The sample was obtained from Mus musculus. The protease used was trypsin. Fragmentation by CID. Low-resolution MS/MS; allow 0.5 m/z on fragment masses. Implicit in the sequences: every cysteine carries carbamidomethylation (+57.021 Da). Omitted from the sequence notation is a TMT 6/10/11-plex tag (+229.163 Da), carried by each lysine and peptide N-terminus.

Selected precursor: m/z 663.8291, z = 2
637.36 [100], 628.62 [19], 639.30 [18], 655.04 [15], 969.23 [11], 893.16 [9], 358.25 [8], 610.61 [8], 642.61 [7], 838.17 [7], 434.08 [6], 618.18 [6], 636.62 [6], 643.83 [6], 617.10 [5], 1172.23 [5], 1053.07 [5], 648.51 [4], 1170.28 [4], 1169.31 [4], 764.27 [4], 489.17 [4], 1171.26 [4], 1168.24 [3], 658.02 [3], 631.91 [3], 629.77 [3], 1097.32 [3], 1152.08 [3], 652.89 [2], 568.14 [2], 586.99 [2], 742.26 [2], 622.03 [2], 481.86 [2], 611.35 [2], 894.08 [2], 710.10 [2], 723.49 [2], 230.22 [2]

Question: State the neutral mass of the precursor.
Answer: The neutral mass is 1325.644 Da, from (m/z − 1.00728) × 2.

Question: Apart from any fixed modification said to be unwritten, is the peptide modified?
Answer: Modifications to report: none.

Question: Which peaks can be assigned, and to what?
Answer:
b1 358.25
y3 434.08
b2 489.17
b4 617.10
b5 764.27
y7 838.17
b6 893.16
b6 isotope 894.08
y8 969.23

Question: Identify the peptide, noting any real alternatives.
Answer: QMGAFECVR
How sure: almost certain, 99%
Other candidates: nothing close